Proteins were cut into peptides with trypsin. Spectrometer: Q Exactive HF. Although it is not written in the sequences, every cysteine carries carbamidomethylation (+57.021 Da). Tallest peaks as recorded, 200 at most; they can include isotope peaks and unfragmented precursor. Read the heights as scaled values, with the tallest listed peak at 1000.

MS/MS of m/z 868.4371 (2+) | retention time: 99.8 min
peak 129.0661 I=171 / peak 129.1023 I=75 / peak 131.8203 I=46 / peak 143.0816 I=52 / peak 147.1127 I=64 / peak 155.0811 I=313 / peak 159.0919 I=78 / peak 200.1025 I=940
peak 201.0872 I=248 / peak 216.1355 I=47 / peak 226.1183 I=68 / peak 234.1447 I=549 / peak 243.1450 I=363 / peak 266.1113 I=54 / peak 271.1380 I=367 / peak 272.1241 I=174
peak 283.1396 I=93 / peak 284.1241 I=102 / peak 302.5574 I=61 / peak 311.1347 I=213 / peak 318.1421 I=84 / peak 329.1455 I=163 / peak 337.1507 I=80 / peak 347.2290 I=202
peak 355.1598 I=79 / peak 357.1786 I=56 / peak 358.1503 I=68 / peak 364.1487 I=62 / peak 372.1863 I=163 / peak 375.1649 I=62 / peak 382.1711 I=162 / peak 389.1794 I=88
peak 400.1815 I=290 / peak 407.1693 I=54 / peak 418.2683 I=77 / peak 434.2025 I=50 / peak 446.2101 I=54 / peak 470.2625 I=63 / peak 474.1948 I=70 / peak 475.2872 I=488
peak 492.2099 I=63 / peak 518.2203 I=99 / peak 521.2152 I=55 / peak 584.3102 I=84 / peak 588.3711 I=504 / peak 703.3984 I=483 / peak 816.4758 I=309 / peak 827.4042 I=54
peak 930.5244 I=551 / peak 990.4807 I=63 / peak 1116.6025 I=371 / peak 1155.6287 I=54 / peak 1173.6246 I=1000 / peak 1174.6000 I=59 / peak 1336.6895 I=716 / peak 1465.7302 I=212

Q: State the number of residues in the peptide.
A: The peptide is 17 residues long.

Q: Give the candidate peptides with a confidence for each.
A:
- AGAAEYGWNIDLGAISK, probability 99%

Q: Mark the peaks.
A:
y(1)	147.11
y(2)	234.14
y(3)	347.23
y(4)	418.27
y(5)	475.29
y(6)	588.37
y(7)	703.40
y(8)	816.48
y(9)	930.52
y(10)	1116.60
y(11)	1173.62
y(12)	1336.69
y(13)	1465.73
b(2)	129.07
b(3)	200.10
b(4)	271.14
b(5)	400.18
y(1)-H2O	129.10
y(2)-H2O	216.14
b(5)-H2O	382.17
a(4)	243.15
a(5)	372.19
internal AA	143.08
internal AE	201.09
internal AAE	272.12
internal GAAE	329.15
internal DLGA	357.18
internal GWN	358.15
internal AEY	364.15
internal YGW	407.17
internal YGWN	521.22
W immonium	159.09

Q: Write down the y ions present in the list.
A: y1, y2, y3, y4, y5, y6, y7, y8, y9, y10, y11, y12 and y13.